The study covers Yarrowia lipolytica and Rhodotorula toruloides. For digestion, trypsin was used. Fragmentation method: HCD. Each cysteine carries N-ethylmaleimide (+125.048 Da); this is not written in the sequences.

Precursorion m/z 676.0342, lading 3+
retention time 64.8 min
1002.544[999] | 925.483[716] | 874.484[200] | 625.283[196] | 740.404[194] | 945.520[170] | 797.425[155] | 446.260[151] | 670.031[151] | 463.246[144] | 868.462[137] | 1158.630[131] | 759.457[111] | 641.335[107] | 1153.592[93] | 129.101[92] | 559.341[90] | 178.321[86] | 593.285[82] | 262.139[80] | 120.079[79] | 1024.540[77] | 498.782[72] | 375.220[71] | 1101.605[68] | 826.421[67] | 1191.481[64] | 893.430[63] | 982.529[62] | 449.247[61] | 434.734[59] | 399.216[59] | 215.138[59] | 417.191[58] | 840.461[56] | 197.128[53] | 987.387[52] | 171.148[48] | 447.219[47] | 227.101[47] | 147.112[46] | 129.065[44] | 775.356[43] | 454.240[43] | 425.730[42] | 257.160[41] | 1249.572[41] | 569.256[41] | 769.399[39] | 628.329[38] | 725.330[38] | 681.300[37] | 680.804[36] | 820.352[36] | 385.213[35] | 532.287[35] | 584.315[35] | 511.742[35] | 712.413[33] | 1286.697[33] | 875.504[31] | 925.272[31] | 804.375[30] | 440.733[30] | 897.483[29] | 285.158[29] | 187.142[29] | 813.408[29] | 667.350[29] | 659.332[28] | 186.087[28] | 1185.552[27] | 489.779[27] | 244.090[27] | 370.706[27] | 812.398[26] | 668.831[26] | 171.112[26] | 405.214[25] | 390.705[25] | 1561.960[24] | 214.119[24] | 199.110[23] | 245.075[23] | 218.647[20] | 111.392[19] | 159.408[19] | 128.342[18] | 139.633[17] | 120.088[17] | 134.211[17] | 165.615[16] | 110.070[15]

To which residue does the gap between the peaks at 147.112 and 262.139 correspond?
Here the gap is 115.027, a match for aspartate (D) with its residue mass of 115.027.

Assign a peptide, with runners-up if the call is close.
LRDQAGVGAGVGADSLLALDK (99%)

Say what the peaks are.
147.112 (y1 +K); 262.139 (y2 +D); 375.220 (y3 +L); 446.260 (y4 +A); 559.341 (y5 +L); 759.457 (y7 +SL); 874.484 (y8 +D); 945.520 (y9 +A); 1002.544 (y10 +G); 1101.605 (y11 +V); 1158.630 (y12 +G); 1286.697 (y14 +GA); 385.213 (b3 +LRD); 584.315 (b5 +QA); 641.335 (b6 +G); 740.404 (b7 +V); 370.706 (b7 2+); 797.425 (b8 +G); 399.216 (b8 2+); 868.462 (b9 +A); 434.734 (b9 2+); 925.483 (b10 +G); 463.246 (b10 2+); 1024.540 (b11 +V); 129.101 (y1-H2O); 390.705 (b8-NH3 2+); 425.730 (b9-H2O 2+); 454.240 (b10-H2O 2+); 532.287 (b12-H2O 2+); 668.831 (b15-H2O 2+); 712.413 (a7); 840.461 (a9); 897.483 (a10); 670.031 (precursor-H2O 3+); 129.065 (int. AG); 186.087 (int. GAG); 214.119 (int. GVG); 244.090 (int. DQ)

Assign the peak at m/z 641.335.
Assignment for m/z 641.335: b6, i.e. the first 6 residues (LRDQAG), charge 1+.

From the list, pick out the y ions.
y1, y2, y3, y4, y5, y7, y8, y9, y10, y11, y12 and y14.

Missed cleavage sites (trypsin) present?
Total missed: 1 (after R2).